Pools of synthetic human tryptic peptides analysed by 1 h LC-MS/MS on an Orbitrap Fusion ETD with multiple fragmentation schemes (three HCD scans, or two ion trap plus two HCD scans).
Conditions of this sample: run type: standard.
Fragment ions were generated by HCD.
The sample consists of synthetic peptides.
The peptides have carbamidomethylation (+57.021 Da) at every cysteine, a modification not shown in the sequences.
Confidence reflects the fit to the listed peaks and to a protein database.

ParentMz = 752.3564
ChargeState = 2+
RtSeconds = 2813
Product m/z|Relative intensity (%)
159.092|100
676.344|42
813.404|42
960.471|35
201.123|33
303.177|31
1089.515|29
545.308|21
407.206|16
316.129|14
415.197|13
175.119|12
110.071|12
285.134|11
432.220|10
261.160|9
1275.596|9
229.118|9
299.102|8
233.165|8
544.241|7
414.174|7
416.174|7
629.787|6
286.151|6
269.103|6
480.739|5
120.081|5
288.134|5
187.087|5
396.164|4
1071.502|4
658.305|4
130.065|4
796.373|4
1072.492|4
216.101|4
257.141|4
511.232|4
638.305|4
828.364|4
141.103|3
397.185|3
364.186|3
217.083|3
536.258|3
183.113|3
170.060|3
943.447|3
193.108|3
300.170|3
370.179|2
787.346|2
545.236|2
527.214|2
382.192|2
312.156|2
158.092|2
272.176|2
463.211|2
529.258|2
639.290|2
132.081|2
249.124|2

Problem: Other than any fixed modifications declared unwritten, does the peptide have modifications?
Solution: None to report.

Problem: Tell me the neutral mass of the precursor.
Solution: The value is 1502.698 Da, the product of (m/z − 1.00728) and 2.

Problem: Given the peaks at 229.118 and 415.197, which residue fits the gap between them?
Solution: Here the gap is 186.079, a match for tryptophan (W) with its residue mass of 186.079.

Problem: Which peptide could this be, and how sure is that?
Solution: DLWEFHMLEQR
Assignment confidence: firm

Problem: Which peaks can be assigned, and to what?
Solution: y_1 175.119 | y_2 303.177 | y_3 432.220 | y_4 545.308 | y_5 676.344 | y_6 813.404 | y_6++ 407.206 | y_7 960.471 | y_7++ 480.739 | y_8 1089.515 | y_9 1275.596 | y_9++ 638.305 | b_2 229.118 | b_3 415.197 | b_4 544.241 | b_6 828.364 | b_8 1072.492 | y_1-NH3 158.092 | y_2-NH3 286.151 | y_6-NH3 796.373 | y_7-NH3 943.447 | y_8-H2O 1071.502 | y_8-H2O++ 536.258 | y_9-NH3++ 629.787 | b_3-H2O 397.185 | a_2 201.123 | int FH-CO 257.141 | int LW-CO 272.176 | int FH 285.134 | int WE-CO 288.134 | int LW 300.170 | int WE 316.129 | int HML 382.192 | int FHM 416.174 | int HMLE 511.232 | int FHML 529.258 | immonium H 110.071 | immonium F 120.081 | immonium W 159.092

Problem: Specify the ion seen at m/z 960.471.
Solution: The peak at m/z 960.471 is assigned to y_7, which represents the last 7 residues (FHMLEQR), charge 1+.

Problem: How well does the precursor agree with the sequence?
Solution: Error +0.4 ppm vs. calculated m/z 752.3561.

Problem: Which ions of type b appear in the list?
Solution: b2, b3, b4, b6 and b8.